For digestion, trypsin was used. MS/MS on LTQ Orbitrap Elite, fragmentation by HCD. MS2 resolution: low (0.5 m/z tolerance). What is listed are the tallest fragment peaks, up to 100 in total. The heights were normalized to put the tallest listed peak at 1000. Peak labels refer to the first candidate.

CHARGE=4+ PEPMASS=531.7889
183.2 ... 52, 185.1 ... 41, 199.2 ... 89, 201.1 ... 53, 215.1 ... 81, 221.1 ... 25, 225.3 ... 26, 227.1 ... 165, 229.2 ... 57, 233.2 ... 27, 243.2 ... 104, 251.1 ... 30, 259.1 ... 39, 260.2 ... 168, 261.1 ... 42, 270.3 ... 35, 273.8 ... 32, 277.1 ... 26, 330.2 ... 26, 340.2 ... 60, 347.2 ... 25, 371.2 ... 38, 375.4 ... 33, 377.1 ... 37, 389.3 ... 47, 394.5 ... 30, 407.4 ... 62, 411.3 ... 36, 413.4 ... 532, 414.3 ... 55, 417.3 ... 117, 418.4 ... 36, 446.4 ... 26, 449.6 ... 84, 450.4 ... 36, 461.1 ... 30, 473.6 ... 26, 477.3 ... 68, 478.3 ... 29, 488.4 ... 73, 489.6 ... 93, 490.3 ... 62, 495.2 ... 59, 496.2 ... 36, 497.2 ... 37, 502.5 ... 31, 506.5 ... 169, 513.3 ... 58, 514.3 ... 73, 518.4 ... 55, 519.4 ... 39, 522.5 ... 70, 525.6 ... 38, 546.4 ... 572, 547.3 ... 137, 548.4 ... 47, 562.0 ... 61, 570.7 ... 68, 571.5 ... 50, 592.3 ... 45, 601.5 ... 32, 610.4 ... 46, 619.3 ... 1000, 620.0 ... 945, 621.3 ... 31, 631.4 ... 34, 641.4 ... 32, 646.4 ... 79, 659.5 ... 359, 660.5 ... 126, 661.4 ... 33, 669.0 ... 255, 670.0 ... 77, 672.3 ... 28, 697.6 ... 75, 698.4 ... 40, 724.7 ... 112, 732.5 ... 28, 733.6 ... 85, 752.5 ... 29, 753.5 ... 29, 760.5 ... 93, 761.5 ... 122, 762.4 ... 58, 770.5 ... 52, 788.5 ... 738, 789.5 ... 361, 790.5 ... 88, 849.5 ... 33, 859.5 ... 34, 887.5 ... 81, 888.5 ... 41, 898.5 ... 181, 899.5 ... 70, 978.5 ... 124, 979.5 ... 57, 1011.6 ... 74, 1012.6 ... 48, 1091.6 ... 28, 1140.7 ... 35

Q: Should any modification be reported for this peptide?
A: Modifications to report: none.

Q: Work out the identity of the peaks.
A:
- y2-NH3, 243.2
- y2, 260.2
- b2, 270.3
- y3, 389.3
- y11³⁺, 413.4
- b3, 417.3
- b3 isotope, 418.4
- y4, 488.4
- y13³⁺, 489.6
- y9²⁺, 506.5
- b4, 546.4
- b4 isotope, 547.3
- y11²⁺, 619.3
- y6, 646.4
- b5, 659.5
- b5 isotope, 660.5
- y12²⁺, 669.0
- y13-H2O²⁺, 724.7
- y13²⁺, 733.6
- a6, 760.5
- y7, 761.5
- y7 isotope, 762.4
- b6-H2O, 770.5
- b6, 788.5
- b6 isotope, 789.5
- b7, 887.5
- b7 isotope, 888.5
- y8, 898.5
- y8 isotope, 899.5
- y9, 1011.6
- y9 isotope, 1012.6
- y10, 1140.7

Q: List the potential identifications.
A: RLFELEVPEIHDGTVEIK - almost certain

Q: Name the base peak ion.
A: Identity of m/z 619.3: y11²⁺ - the last 11 residues (PEIHDGTVEIK), charge 2+.

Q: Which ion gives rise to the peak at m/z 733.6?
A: m/z 733.6 is labelled y13²⁺, which refers to the last 13 residues (EVPEIHDGTVEIK), charge 2+.